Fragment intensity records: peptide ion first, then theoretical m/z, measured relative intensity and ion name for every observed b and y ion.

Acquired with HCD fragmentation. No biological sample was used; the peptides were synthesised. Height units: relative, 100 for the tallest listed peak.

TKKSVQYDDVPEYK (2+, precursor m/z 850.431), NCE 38
147.113	27	y1
230.150	22	b2
310.176	81	y2
358.245	5	b3
439.219	9	y3
445.277	8	b4
533.264	3	b9(2+)
536.271	100	y4
544.345	4	b5
635.340	14	y5
672.404	4	b6
750.367	4	y6
865.394	3	y7
950.494	2	b8
1028.457	5	y8
1065.521	6	b9
1156.516	3	y9
1164.589	5	b10
1342.616	4	y11

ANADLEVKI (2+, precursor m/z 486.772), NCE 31
132.102	26	y1
186.087	100	b2
257.124	12	b3
260.197	95	y2
359.265	42	y3
372.151	5	b4
488.308	25	y4
601.392	46	y5
713.346	4	b7
716.419	36	y6
787.456	53	y7
901.499	12	y8

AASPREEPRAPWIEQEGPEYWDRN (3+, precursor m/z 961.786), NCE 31
133.061	2	y1
143.081	6	b2
230.114	7	b3
289.162	52	y2
404.189	5	y3
483.267	4	b5
490.217	4	y7(2+)
497.757	24	b9(2+)
518.728	1	y8(2+)
533.275	9	b10(2+)
581.802	1	b11(2+)
590.268	6	y4
612.310	6	b6
674.841	4	b12(2+)
731.383	6	b13(2+)
741.353	68	b7
753.331	17	y5
795.905	23	b14(2+)
859.934	8	b15(2+)
882.374	2	y6
909.908	3	y14(2+)
924.455	100	b16(2+)
945.426	3	y15(2+)
952.966	14	b17(2+)
979.427	10	y7
1036.448	28	y8
1066.014	22	b19(2+)
1072.003	60	y17(2+)
1136.525	3	y18(2+)
1147.545	10	b20(2+)
1165.491	7	y9
1201.046	3	y19(2+)
1240.585	3	b21(2+)
1293.549	9	y10
1298.099	25	b22(2+)
1422.592	5	y11
1535.676	2	y12
1818.808	2	y14

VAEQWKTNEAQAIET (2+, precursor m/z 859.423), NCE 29
120.066	9	y1
171.113	44	b2
249.108	28	y2
300.155	28	b3
362.192	12	y3
428.214	33	b4
433.229	4	y4
479.243	2	b8(2+)
543.764	20	b9(2+)
561.288	7	y5
579.283	35	b10(2+)
614.293	43	b5
632.325	3	y6
643.312	91	b11(2+)
678.831	100	b12(2+)
735.373	4	b13(2+)
742.388	12	b6
799.894	2	b14(2+)
843.436	11	b7
875.411	2	y8
957.479	9	b8
1086.521	18	b9
1104.553	8	y10
1157.559	38	b10
1285.617	16	b11
1290.632	6	y11
1356.654	28	b12
1418.691	1	y12
1469.738	8	b13

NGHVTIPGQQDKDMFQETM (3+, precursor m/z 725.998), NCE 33
150.058	100	y1
251.106	79	y2
309.131	65	b3
408.199	52	b4
509.247	41	b5
622.331	98	b6
695.839	30	b13(2+)
761.359	28	b14(2+)
776.405	8	b8
834.894	10	b15(2+)
904.464	12	b9

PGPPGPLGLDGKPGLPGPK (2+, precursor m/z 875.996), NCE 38
147.113	4	y1
155.081	57	b2
244.166	30	y2
252.134	24	b3
301.187	24	y3
349.187	7	b4
398.240	100	y4
406.208	9	b5
503.261	2	b6
511.324	5	y5
568.327	7	y12(2+)
616.345	3	b7
624.869	1	y13(2+)
665.398	52	y7
673.396	8	y14(2+)
677.380	1	b15(2+)
701.906	5	y15(2+)
750.433	11	y16(2+)
793.493	3	y8
798.959	35	y17(2+)
827.470	3	y18(2+)
850.515	16	y9
901.478	2	b10
965.541	8	y10
1078.625	4	y11
1086.594	3	b12
1135.647	11	y12
1248.731	2	y13
1345.784	7	y14
1353.753	2	b15
1402.805	6	y15
1499.858	12	y16

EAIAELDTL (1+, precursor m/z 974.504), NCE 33
132.102	1	y1
201.087	100	b2
233.150	9	y2
314.171	85	b3
348.177	3	y3
385.208	30	b4
461.261	2	y4
514.251	27	b5
590.303	1	y5
627.335	3	b6
742.362	2	b7
843.409	1	b8

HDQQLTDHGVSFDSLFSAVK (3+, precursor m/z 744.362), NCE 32
147.113	33	y1
246.181	17	y2
253.093	46	b2
317.218	12	y3
381.152	3	b3
404.250	19	y4
488.218	40	b8(2+)
509.210	14	b4
516.728	100	b9(2+)
551.319	8	y5
566.263	32	b10(2+)
609.779	11	b11(2+)
622.294	14	b5
664.403	4	y6
697.359	13	y13(2+)
723.342	9	b6
740.826	21	b13(2+)
751.435	15	y7
784.342	42	b14(2+)
838.369	48	b7
840.884	19	b15(2+)
861.938	5	y16(2+)
866.462	14	y8
914.418	4	b16(2+)
993.453	4	b18(2+)
1013.530	12	y9
1047.510	18	y19(2+)
1100.562	43	y10
1199.631	9	y11
1256.652	18	y12